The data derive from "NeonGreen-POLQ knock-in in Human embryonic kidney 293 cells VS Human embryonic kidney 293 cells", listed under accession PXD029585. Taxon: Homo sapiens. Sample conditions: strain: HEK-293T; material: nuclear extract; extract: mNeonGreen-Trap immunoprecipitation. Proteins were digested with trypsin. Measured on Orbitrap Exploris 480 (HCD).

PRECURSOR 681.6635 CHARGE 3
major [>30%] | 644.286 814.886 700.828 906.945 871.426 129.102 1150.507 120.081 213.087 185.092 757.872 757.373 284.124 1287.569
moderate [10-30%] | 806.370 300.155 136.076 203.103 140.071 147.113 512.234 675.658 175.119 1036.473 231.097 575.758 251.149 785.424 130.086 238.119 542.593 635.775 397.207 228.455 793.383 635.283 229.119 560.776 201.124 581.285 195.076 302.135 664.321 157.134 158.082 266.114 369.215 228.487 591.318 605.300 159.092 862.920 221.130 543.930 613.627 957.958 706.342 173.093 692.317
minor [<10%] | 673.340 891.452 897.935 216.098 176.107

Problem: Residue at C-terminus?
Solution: That is lysine (K).

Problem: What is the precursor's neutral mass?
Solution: The calculation (m/z − 1.00728) × 3 returns 2041.969 Da.

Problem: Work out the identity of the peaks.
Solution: 129.10 = y1-H2O, 130.09 = y1-NH3, 147.11 = y1, 173.09 = TA internal, 201.12 = LD-CO internal, 203.10 = a2, 213.09 = b2-H2O, 229.12 = LD internal, 231.10 = b2, 251.15 = LH internal, 284.12 = b3-H2O, 300.16 = ALD internal, 302.14 = b3, 397.21 = b4-H2O, 512.23 = b5-H2O, 575.76 = y11(2+), 581.29 = y16(3+), 591.32 = y6, 635.28 = y12-H2O(2+), 635.78 = y12-NH3(2+), 644.29 = y12(2+), 675.66 = prec-H2O(3+), 692.32 = y13-NH3(2+), 700.83 = y13(2+), 706.34 = y7, 757.37 = y14(2+), 757.87 = y14(2+) isotope, 793.38 = y8, 806.37 = y15-NH3(2+), 814.89 = y15(2+), 862.92 = y16-NH3(2+), 871.43 = y16(2+), 897.94 = y17-H2O(2+), 906.95 = y17(2+), 1036.47 = y10, 1150.51 = y11, 1287.57 = y12

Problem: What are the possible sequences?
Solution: ETALDILHNENSDRGGSSK
Posterior probability: 0.99
Next best: none